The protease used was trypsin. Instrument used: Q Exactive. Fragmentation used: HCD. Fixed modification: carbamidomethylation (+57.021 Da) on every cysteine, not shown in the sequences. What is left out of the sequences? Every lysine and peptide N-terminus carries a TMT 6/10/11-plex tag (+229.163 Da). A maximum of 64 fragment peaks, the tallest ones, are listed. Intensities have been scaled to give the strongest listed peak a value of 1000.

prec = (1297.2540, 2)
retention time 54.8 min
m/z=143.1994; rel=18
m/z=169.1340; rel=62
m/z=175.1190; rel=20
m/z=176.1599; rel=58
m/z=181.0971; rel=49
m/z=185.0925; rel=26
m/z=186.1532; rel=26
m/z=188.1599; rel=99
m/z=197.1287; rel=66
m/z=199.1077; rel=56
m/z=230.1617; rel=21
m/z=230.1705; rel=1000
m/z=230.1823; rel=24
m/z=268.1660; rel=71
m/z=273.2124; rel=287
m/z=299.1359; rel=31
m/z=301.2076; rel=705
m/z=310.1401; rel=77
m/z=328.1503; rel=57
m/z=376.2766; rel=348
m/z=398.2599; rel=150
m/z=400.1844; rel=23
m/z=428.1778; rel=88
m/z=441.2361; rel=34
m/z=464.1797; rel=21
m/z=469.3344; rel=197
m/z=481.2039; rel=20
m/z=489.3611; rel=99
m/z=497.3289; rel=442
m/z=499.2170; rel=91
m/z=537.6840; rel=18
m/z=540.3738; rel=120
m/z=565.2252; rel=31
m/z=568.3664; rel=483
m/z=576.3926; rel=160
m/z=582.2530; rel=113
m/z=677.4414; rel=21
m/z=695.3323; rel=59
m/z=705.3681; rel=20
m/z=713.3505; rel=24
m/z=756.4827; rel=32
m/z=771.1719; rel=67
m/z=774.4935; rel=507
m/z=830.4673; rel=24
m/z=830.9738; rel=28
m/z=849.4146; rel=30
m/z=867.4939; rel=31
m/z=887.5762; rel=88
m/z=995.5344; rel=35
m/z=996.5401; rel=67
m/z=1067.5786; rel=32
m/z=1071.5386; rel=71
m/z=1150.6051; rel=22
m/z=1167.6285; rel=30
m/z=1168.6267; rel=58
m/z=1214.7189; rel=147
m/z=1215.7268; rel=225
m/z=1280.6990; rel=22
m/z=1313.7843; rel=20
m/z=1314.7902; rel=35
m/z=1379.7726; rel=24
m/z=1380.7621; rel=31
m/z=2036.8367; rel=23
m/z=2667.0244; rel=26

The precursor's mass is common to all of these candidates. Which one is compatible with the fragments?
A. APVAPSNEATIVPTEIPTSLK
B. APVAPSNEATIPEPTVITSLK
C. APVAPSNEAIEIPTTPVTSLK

A, sequence APVAPSNEATIVPTEIPTSLK.

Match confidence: confident
Fragment annotation: y1 (376.2766), y2 (489.3611), y3 (576.3926), y4 (677.4414), y5 (774.4935), y6 (887.5762), y9 (1214.7189), y10 (1313.7843), b1 (301.2076), b2 (398.2599), b3 (497.3289), b4 (568.3664), b8 (995.5344), b10 (1167.6285), b11 (1280.6990), b12 (1379.7726), y5-18 (756.4827), b10-17 (1150.6051), a1 (273.2124), a3 (469.3344), a4 (540.3738), int. PV-28 (169.1340), int. PT-18 (181.0971), int. PS (185.0925), int. PV (197.1287), int. PT (199.1077), int. PVA (268.1660), int. PSN (299.1359), int. PTE-18 (310.1401), int. PTE (328.1503), int. PSNE (428.1778), int. PTEI (441.2361), int. PSNEA (499.2170), intact tag (230.1705)